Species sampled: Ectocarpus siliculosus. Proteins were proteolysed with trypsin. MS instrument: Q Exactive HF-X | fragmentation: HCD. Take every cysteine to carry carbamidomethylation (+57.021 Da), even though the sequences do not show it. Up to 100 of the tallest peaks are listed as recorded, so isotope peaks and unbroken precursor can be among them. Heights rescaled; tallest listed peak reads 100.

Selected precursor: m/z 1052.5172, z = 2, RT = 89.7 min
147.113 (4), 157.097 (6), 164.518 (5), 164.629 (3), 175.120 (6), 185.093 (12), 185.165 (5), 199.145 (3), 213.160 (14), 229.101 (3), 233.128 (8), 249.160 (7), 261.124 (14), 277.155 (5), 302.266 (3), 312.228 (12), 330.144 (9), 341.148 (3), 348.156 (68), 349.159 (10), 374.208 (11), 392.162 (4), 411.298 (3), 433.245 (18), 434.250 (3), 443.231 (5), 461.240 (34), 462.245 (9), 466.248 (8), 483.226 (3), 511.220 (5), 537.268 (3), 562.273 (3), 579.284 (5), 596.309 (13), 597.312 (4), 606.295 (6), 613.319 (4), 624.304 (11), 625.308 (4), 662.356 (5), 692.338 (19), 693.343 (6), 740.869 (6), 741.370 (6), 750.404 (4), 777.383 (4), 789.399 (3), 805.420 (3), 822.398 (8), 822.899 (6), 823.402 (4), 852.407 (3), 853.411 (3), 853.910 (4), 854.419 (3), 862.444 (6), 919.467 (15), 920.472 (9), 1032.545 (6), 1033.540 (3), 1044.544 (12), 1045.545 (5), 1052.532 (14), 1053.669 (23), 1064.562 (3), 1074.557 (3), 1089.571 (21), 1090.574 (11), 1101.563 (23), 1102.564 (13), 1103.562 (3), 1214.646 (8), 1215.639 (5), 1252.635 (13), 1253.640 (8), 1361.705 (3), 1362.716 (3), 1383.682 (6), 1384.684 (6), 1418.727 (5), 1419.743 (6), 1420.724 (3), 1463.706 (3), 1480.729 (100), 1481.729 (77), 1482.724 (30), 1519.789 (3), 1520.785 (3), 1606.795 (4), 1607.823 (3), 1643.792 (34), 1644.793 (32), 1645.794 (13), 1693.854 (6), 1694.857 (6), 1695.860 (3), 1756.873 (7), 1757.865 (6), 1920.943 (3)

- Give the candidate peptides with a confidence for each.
  #1 SPYIYPMYGLGGLPEGFSR 99%

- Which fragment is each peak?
  157.10 a2, 175.12 y1, 185.09 b2, 229.10 internal PM, 233.13 internal PY-CO, 249.16 internal YI-CO, 261.12 internal PY, 277.16 internal YI, 330.14 b3-H2O, 348.16 b3, 349.16 b3 isotope, 374.21 internal PYI, 392.16 internal YPM, 433.25 a4, 434.25 a4 isotope, 443.23 b4-H2O, 461.24 b4, 462.25 b4 isotope, 537.27 internal PYIY, 562.27 internal PMYGL, 596.31 a5, 597.31 a5 isotope, 606.30 b5-H2O, 624.30 b5, 625.31 b5 isotope, 692.34 y6, 693.34 y6 isotope, 740.87 y14++, 741.37 y14++ isotope, 805.42 y7, 822.40 y15++, 822.90 y15++ isotope, 823.40 y15++ 2nd isotope, 862.44 y8, 919.47 y9, 920.47 y9 isotope, 1032.55 y10, 1033.54 y10 isotope, 1089.57 y11, 1090.57 y11 isotope, 1252.64 y12, 1253.64 y12 isotope, 1383.68 y13, 1384.68 y13 isotope, 1463.71 y14-NH3, 1480.73 y14, 1481.73 y14 isotope, 1482.72 y14 2nd isotope, 1643.79 y15, 1644.79 y15 isotope, 1645.79 y15 2nd isotope, 1756.87 y16, 1757.87 y16 isotope